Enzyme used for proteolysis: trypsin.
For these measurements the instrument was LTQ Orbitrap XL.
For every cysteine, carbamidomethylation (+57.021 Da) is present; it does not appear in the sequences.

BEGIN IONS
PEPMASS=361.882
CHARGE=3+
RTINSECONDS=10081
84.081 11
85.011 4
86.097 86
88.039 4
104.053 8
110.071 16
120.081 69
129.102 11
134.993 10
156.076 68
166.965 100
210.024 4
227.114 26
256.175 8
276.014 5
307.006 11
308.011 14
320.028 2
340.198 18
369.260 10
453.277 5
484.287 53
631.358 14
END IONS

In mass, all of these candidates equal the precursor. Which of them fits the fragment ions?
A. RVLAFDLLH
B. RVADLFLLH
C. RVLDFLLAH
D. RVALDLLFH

Answer C: RVLDFLLAH. Matching the b and y ions to the spectrum gives 3 for A, 2 for B, 8 for C and 2 for D.

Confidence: almost certain
Ion assignments: 86.097: immonium L/I; 120.081: b2-NH3++; 156.076: y1; 484.287: b4; 227.114: y2; 340.198: y3; 110.071: immonium H; 631.358: b5; 369.260: b3; 256.175: b2; 453.277: y4; 88.039: immonium D